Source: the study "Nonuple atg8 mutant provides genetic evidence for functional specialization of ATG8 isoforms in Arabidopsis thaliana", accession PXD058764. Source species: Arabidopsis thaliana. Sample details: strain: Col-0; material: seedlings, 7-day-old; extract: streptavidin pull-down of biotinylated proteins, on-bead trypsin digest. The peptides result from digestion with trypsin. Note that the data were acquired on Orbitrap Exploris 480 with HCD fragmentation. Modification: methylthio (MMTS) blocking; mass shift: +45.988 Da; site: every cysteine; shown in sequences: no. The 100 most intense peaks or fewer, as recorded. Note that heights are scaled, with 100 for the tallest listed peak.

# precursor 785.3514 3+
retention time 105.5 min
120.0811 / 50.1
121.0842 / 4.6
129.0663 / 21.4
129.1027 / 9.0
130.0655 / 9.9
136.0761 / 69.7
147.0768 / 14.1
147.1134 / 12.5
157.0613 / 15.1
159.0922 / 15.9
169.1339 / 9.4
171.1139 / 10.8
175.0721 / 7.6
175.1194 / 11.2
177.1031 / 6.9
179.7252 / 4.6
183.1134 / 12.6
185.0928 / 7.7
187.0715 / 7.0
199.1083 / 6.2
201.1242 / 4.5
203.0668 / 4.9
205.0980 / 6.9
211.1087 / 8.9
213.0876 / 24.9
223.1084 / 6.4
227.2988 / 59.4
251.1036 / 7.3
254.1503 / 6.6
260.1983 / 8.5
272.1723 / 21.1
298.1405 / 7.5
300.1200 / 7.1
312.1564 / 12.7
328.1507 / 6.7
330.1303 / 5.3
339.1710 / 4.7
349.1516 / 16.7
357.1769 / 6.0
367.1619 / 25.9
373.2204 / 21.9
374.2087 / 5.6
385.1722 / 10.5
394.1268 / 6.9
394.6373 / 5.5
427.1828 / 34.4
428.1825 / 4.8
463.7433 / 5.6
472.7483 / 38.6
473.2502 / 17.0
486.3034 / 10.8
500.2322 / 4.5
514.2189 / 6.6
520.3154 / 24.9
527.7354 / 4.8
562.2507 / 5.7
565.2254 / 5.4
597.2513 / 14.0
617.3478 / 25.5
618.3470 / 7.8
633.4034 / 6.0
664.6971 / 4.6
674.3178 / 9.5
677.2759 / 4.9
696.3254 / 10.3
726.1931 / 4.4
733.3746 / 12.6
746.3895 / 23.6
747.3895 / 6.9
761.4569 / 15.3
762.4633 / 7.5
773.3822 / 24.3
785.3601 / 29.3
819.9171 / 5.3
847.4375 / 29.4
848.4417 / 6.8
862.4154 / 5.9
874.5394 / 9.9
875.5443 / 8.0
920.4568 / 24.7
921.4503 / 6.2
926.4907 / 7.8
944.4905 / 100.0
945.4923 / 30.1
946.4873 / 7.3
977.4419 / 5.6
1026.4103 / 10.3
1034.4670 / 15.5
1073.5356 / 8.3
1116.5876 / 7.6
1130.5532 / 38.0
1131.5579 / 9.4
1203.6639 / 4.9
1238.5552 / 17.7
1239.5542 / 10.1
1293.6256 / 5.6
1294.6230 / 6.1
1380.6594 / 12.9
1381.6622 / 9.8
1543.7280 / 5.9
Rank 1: (-17.03)-QVSSPDVDYSYGEPTEMLTPR - secure, 99%
Modified residues: cyclisation to pyroglutamate on the N-terminus
Molecular formula: C102H152N24O38S
Explained intensity: 61%
Bonds covered: 18 of 20
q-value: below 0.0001
Residues whose order the peaks leave open: Q1-V2, P5-D6
Annotation: 136.0761 (imm. Y) | 147.0768 (int. SS-28) | 157.0613 (int. SS-18) | 171.1139 (int. PT-28) | 175.0721 (int. SS) | 175.1194 (y1) | 183.1134 (a2) | 185.0928 (int. SP) | 187.0715 (int. GE) | 199.1083 (int. PT) | 211.1087 (b2) | 213.0876 (int. PD) | 223.1084 (int. YS-28) | 251.1036 (int. YS) | 272.1723 (y2) | 298.1405 (b3) | 300.1200 (int. SPD) | 312.1564 (int. PDV) | 328.1507 (int. EPT) | 330.1303 (int. DVD) | 357.1769 (a4) | 367.1619 (b4-18) | 373.2204 (y3) | 385.1722 (b4) | 427.1828 (int. PDVD) | 428.1825 (int. PDVD isotope) | 463.7433 (y8-18^2+) | 472.7483 (y8^2+) | 473.2502 (y8^2+ isotope) | 486.3034 (y4) | 597.2513 (b6) | 617.3478 (y5) | 618.3470 (y5 isotope) | 677.2759 (int. PDVDYS) | 696.3254 (b7) | 746.3895 (y6) | 747.3895 (y6 isotope) | 785.3601 (p^3+) | 847.4375 (y7) | 848.4417 (y7 isotope) | 926.4907 (y8-18) | 944.4905 (y8) | 945.4923 (y8 isotope) | 946.4873 (y8 2nd isotope) | 1073.5356 (y9) | 1130.5532 (y10) | 1131.5579 (y10 isotope) | 1293.6256 (y11) | 1294.6230 (y11 isotope) | 1380.6594 (y12) | 1381.6622 (y12 isotope) | 1543.7280 (y13)